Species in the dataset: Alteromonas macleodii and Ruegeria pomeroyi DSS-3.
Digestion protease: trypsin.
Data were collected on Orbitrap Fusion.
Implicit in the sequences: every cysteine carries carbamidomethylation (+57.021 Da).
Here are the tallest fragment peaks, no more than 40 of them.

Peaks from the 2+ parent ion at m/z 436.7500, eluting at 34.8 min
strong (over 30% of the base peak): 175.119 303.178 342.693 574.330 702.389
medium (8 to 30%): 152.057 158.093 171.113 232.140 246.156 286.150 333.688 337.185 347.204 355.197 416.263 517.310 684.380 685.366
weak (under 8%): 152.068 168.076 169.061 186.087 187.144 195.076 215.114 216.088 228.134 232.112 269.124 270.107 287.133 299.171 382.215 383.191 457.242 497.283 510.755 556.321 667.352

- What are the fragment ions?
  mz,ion
175.119,y1
232.140,y2
303.178,y3
416.263,y4
517.310,y5
574.330,y6
702.389,y7
171.113,b2
299.171,b3
457.242,b5
158.093,y1-17
215.114,y2-17
286.150,y3-17
556.321,y6-18
684.380,y7-18
685.366,y7-17
342.693,y7-18^2
186.087,int. QG
228.134,int. VQ
269.124,int. QGT-18
287.133,int. QGT

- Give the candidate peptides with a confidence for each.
  AVQGTIAGR
Confidence: 99%

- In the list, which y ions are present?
  y1, y2, y3, y4, y5, y6 and y7.

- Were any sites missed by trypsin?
  No, none.

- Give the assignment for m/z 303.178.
  Ion: y3. m/z: 303.178. Corresponds to the last 3 residues (AGR), charge 1+.